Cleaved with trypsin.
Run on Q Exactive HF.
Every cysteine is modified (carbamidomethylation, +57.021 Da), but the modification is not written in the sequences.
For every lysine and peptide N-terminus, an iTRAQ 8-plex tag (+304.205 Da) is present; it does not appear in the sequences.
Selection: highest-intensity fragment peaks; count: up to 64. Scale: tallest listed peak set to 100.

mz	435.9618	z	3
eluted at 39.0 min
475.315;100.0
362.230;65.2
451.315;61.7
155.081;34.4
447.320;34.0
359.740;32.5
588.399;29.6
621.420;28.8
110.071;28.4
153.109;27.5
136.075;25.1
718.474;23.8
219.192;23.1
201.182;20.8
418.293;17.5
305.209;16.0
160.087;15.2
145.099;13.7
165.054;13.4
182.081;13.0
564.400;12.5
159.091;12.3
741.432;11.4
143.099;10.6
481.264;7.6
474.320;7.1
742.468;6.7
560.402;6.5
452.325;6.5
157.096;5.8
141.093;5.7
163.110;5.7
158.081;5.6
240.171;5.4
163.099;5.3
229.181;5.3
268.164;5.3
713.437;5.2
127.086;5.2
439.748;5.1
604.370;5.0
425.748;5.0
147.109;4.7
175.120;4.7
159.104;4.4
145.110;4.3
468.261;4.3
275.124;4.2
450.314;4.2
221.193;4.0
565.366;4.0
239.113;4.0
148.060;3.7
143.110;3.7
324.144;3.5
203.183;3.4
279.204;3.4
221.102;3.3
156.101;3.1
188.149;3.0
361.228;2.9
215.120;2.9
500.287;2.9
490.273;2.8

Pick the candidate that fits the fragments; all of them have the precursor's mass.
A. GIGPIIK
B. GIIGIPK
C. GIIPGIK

C
Ion types: b and y; matched: 5 for A, 6 for B and 9 for C.

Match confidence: confident, 98%
Interpreted peaks:
ion	m/z
int PG-28	127.086
int PG	155.081
int IPG	268.164
intact tag	305.209
y4(2+)	359.740
b1	362.230
a2	447.320
y1	451.315
b2	475.315
a3	560.402
y2	564.400
b3	588.399
y3	621.420
y4	718.474
b5	742.468